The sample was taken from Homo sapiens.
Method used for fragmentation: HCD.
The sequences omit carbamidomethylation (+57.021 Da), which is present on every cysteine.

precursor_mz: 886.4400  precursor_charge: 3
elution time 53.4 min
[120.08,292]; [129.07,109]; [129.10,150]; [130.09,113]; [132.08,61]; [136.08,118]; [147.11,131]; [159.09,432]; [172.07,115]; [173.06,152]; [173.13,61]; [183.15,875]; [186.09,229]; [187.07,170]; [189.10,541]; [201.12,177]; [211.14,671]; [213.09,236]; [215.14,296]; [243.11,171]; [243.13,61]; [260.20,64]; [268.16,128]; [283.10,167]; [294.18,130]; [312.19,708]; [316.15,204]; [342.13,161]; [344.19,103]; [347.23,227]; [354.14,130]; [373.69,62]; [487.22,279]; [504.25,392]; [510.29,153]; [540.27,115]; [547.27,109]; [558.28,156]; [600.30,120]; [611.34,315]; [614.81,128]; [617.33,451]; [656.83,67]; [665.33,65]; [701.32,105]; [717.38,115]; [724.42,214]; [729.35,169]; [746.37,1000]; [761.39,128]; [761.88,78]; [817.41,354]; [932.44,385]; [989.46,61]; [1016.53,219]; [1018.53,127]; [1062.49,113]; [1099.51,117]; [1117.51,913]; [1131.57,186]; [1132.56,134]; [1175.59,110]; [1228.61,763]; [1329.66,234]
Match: [+42.0106]-FSLDLEADGQPLTPDEYLTYSLK - probable
Formula: C121H181N25O42; Error: +7.0 ppm; Cleavages seen: 10 of 22; From protein: Guanylate-binding protein 1 (GBP1, P32455); Protein positions: 185-207; Species: Homo sapiens; Measured neutral mass: 2656.298 Da
Peak annotations: y1 147.11; y2 260.20; y3 347.23; y4 510.29; y5 611.34; y6 724.42; y8 1016.53; y9 1131.57; y10 1228.61; y10++ 614.81; y11 1329.66; y11++ 665.33; y1-H2O 129.10; y1-NH3 130.09; y13-H2O++ 761.39; y13-NH3++ 761.88; b4-H2O 487.22; b5-H2O 600.30; b6-H2O 729.35; int. PLT-H2O 294.18; int. PLT 312.19; int. SLD 316.15; int. PDE 342.13; imm(F) 120.08; imm(Y) 136.08